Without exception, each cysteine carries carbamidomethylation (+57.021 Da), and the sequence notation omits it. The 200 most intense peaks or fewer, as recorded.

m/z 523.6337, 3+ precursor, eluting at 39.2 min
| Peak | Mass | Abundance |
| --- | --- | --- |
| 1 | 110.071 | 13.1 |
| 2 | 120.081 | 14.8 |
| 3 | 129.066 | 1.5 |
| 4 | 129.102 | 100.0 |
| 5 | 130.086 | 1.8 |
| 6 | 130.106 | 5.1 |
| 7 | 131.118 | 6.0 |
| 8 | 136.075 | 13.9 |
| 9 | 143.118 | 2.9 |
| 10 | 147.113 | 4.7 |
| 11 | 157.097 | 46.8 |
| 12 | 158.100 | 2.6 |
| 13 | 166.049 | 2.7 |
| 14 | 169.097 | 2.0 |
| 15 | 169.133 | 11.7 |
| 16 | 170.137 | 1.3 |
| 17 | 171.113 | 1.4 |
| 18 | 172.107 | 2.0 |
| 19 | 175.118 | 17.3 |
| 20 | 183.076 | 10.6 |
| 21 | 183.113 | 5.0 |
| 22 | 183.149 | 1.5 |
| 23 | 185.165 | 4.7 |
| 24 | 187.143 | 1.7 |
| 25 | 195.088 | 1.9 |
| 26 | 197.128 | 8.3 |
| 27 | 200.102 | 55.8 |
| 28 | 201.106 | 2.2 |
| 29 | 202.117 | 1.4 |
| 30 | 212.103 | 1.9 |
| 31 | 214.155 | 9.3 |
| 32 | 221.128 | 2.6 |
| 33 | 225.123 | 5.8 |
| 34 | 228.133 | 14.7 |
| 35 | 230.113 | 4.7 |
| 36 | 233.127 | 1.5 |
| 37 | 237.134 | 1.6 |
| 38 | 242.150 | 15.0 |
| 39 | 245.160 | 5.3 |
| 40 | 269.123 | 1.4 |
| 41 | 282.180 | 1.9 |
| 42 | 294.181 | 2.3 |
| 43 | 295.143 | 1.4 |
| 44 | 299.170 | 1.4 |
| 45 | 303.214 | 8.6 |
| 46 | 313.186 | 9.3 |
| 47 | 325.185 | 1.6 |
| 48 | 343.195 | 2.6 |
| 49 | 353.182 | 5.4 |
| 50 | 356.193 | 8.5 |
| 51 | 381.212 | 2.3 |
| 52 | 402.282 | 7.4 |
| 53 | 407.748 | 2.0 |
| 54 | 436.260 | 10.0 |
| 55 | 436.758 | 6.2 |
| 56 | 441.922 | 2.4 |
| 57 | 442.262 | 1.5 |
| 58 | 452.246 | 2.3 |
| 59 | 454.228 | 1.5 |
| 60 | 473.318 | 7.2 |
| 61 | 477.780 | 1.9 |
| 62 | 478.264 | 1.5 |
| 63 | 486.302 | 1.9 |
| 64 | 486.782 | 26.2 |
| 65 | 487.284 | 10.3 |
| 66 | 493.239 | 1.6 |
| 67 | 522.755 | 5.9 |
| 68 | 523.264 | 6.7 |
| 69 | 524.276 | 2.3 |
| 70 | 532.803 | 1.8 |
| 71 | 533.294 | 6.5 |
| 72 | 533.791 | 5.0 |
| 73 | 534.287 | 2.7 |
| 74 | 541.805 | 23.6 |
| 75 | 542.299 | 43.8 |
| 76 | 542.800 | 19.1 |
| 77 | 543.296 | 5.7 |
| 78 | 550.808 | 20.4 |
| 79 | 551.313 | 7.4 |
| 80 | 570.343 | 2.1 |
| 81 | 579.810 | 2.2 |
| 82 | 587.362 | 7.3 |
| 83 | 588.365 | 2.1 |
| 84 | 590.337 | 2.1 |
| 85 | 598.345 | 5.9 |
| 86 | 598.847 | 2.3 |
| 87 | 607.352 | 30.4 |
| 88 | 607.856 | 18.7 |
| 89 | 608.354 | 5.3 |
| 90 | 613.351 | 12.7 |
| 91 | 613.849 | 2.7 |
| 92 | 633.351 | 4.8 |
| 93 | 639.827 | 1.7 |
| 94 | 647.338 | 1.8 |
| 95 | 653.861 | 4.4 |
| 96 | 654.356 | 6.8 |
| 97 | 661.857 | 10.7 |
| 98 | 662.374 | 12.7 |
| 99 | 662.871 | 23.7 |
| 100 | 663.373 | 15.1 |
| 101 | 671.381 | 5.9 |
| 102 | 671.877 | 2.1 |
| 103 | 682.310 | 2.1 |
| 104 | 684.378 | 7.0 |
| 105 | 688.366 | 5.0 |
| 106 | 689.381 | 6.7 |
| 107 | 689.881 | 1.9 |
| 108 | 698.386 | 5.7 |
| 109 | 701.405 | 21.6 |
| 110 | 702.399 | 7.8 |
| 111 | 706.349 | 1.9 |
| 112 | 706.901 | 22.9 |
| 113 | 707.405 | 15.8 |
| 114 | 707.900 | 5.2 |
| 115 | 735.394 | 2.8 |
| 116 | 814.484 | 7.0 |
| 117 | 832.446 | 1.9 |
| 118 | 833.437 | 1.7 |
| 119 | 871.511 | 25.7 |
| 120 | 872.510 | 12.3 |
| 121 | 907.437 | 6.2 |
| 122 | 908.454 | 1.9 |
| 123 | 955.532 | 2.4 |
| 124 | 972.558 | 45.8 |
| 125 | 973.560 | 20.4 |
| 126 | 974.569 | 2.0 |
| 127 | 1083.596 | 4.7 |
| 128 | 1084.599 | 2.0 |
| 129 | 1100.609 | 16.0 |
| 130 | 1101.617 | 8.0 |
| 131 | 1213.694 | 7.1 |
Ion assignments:
175.118 → y1 +R
303.214 → y2 +K
402.282 → y3 +V
473.318 → y4 +A
587.362 → y5 +N
294.181 → y5 2+
701.405 → y6 +N
814.484 → y7 +L
407.748 → y7 2+
871.511 → y8 +G
436.260 → y8 2+
972.558 → y9 +T
486.782 → y9 2+
1100.609 → y10 +Q
550.808 → y10 2+
1213.694 → y11 +I
607.352 → y11 2+
671.381 → y12 2+ +Q
706.901 → y13 2+ +A
157.097 → b2 +GV
228.133 → b3 +A
356.193 → b4 +Q
698.386 → b7 +IQT
684.378 → y6-NH3
955.532 → y9-NH3
477.780 → y9-H2O 2+
478.264 → y9-NH3 2+
1083.596 → y10-NH3
541.805 → y10-H2O 2+
542.299 → y10-NH3 2+
598.345 → y11-H2O 2+
662.374 → y12-H2O 2+
662.871 → y12-NH3 2+
452.246 → b5-NH3
689.381 → b14-NH3 2+
129.102 → a2
143.118 → int. VA-CO
171.113 → int. VA
172.107 → int. AQ-CO
200.102 → int. AQ
202.117 → int. QT-CO
212.103 → int. QT-H2O
214.155 → int. QI-CO
230.113 → int. QT
242.150 → int. QI
299.170 → int. VAQ
313.186 → int. AQI
325.185 → int. IQT-H2O
343.195 → int. IQT
130.106 → a2 isotope
158.100 → b2 isotope
201.106 → int. AQ isotope
436.758 → y8 2+ isotope
487.284 → y9 2+ isotope
542.800 → y10-NH3 2+ isotope
551.313 → y10 2+ isotope
588.365 → y5 isotope
598.847 → y11-H2O 2+ isotope
607.856 → y11 2+ isotope
608.354 → y11 2+ 2nd isotope
663.373 → y12-NH3 2+ isotope
671.877 → y12 2+ isotope
689.881 → b14-NH3 2+ isotope
707.405 → y13 2+ isotope
872.510 → y8 isotope
973.560 → y9 isotope
974.569 → y9 2nd isotope
1084.599 → y10-NH3 isotope
1101.617 → y10 isotope
Peptide call: GVAQIQTGLNNAVKR, probability 0.99
Mods: none
Calculated monoisotopic mass: 1567.8794 Da
Bonds covered: 13 of 14
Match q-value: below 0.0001
Protein match: Trifunctional enzyme subunit alpha, mitochondrial (A0A7M7GF85)
Position in protein: 402-416
Precursor neutral mass: 1567.879 Da
Order not shown by the fragments: G1-V2

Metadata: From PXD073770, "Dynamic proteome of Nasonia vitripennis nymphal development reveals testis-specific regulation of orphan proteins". Sample: Nasonia vitripennis. The digestion used trypsin. The instrument in this experiment was Q Exactive HF.